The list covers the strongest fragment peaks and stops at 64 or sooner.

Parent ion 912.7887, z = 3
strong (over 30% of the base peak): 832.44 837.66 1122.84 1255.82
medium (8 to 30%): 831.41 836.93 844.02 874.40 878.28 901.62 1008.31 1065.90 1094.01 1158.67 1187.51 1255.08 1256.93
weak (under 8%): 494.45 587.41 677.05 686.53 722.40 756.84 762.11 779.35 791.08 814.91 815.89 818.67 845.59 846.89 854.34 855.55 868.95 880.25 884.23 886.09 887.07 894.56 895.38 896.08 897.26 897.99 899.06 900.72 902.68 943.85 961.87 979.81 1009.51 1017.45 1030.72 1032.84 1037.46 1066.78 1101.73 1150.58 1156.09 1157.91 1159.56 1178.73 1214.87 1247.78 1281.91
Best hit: VQHELDEAEERADIAESQVNK(cam)LR
Assignment confidence: medium
Neutral mass: 2735.344 Da
Ions assigned:
y4: 587.41
y5: 686.53
y7: 901.62
y9: 1101.73
y17(2+): 1008.31
y18(2+): 1065.90
y21(2+): 1255.08
b6: 722.40
y21-18(3+) or y21-17(3+): 831.41
y7 M+1: 902.68

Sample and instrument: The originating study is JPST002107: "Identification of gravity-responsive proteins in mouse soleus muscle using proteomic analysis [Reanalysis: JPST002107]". The sample was taken from Mus musculus. The proteins underwent trypsin digestion. Note that the data were acquired on LTQ Orbitrap Elite with CID fragmentation. Low-resolution MS/MS; allow 0.5 m/z on fragment masses.